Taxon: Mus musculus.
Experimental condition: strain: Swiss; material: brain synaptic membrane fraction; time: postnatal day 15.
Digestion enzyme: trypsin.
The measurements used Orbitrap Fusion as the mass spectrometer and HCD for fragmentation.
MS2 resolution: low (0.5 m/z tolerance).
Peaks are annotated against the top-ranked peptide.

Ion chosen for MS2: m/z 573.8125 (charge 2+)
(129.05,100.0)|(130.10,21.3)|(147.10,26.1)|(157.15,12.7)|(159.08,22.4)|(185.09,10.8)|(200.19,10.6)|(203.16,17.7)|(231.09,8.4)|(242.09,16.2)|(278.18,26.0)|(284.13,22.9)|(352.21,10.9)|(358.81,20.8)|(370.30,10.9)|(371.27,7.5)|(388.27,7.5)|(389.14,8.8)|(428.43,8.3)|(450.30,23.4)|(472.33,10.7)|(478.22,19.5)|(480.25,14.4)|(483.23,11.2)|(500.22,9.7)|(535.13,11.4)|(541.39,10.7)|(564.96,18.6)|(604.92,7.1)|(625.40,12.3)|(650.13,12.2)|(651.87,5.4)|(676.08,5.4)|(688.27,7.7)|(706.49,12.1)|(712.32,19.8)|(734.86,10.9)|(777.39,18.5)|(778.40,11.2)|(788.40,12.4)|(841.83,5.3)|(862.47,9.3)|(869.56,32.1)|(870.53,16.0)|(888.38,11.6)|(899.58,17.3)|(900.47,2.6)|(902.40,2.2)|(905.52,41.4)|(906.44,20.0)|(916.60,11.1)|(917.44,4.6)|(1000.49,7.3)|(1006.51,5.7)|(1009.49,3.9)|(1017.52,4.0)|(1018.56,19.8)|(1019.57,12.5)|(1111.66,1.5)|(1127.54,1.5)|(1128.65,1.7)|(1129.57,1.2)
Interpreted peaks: 147.10: y1, 278.18: y2, 478.22: y4, 706.49: y6, 777.39: y7, 905.52: y8, 1018.56: y9, 242.09: b2, 370.30: b3, 869.56: b8, 129.05: y1-H2O, 688.27: y6-H2O, 888.38: y8-NH3, 352.21: b3-H2O, 389.14: y7++ or y3-H2O, 564.96: p-H2O++, 778.40: y7 iso1, 870.53: b8 iso1, 906.44: y8 iso1, 1019.57: y9 iso1
First choice: KLQAEVAEMK (confident, 99%)
PTMs: none
Calculated monoisotopic mass: 1145.6114 Da
Mass error: -0.9 ppm
Backbone bonds with an ion: 7 of 9
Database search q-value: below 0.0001
Source protein: Kinesin-like protein KIF21B (Kif21b, Q9QXL1)
Position in protein: 748-757
Precursor neutral mass: 1145.610 Da